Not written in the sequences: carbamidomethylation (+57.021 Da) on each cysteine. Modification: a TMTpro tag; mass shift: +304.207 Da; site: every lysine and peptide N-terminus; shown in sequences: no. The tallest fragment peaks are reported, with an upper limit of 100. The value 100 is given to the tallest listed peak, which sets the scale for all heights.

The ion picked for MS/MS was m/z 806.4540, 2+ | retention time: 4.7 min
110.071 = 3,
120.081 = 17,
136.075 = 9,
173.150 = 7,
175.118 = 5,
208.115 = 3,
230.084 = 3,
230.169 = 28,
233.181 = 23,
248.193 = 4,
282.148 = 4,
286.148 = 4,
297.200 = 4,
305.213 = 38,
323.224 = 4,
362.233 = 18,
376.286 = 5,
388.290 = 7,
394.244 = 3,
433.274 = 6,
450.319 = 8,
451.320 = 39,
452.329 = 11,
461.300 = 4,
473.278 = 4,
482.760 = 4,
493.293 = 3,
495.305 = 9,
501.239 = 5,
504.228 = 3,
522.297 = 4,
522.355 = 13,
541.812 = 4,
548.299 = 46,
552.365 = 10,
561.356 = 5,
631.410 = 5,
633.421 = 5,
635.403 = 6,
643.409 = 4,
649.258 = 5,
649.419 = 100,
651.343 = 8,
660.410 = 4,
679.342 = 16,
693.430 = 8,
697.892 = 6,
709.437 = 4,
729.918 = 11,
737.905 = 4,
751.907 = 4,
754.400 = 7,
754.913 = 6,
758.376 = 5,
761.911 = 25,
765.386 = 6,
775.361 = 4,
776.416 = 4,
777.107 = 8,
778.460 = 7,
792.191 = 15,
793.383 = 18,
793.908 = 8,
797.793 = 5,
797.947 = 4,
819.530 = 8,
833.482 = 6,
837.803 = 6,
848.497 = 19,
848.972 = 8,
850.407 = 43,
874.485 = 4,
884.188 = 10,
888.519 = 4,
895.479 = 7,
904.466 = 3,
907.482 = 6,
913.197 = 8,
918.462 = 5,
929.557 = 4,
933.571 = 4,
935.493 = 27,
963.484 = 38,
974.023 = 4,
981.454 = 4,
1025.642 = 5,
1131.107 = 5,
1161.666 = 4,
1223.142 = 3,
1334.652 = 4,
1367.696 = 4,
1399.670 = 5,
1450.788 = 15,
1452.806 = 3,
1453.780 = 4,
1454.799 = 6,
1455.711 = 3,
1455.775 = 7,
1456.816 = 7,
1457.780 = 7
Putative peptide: GADMNGLPTK
Match confidence: very high, 99%
Molecular formula: C57[13C]14H120N14[15N]4O21S
Bonds covered: 9 of 9
Explained peaks:
451.320  y1+
552.365  y2+
649.419  y3+
819.530  y5+
933.571  y6+
362.233  b1+
433.274  b2+
548.299  b3+
679.342  b4+
793.383  b5+
850.407  b6+
963.484  b7+
631.410  y3-H2O+
775.361  b5-H2O+
651.343  a4+
765.386  a5+
935.493  a7+
797.947  parent-NH3++
305.213  intact tag

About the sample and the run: Sample origin: Homo sapiens. The sample: run type: fraction series; material: spinal cord tissue; extract: high-pH reversed-phase peptide fraction; fraction: 87. Digestion enzyme: trypsin. Fragmentation: HCD; instrument: Orbitrap Astral.